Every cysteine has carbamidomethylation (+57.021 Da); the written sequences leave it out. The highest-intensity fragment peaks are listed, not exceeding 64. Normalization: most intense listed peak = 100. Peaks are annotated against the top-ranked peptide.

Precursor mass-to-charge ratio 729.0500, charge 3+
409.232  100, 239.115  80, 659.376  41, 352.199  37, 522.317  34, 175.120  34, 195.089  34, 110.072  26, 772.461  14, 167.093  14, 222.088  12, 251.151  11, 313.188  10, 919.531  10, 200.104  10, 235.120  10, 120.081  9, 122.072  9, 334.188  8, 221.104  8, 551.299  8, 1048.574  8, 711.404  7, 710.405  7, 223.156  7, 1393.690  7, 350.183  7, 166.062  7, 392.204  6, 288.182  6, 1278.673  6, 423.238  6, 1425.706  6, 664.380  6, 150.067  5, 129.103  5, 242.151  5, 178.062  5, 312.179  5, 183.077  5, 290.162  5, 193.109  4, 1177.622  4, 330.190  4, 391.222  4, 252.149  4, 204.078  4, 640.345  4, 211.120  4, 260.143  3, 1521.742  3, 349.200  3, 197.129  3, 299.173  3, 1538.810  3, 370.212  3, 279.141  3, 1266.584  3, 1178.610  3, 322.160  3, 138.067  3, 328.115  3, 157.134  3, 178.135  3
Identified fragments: 175.120 = y1 | 312.179 = y2 | 409.232 = y3 | 522.317 = y4 | 659.376 = y5 | 330.190 = y5 2+ | 772.461 = y6 | 919.531 = y7 | 1048.574 = y8 | 1177.622 = y9 | 1278.673 = y10 | 1393.690 = y11 | 1521.742 = y12 | 239.115 = b2 | 352.199 = b3 | 423.238 = b4 | 551.299 = b5 | 664.380 = b6 | 391.222 = y3-H2O | 392.204 = y3-NH3 | 221.104 = b2-H2O | 334.188 = b3-H2O | 211.120 = a2 | 200.104 = int(AQ) | 223.156 = int(HL-CO) | 235.120 = int(PH) | 242.151 = int(QL) | 251.151 = int(HL) | 313.188 = int(LAQ) | 370.212 = int(QLQ) | 110.072 = immonium H | 120.081 = immonium F
Rank 1: THLAQLQN[Deamidated]TEEFLHLPHR, 0.50; or THLAQLQNTEEFLHLPHR with an M+1 precursor, 0.35
Either deamidation, or the instrument picked a heavier isotope.
Protein: Kelch repeat and BTB domain-containing protein 4 (KBTBD4, Q9NVX7)
Protein positions: 188-205
Organism: Homo sapiens

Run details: The sample was sourced from Homo sapiens. Enzyme: trypsin. MS/MS fragmentation: HCD.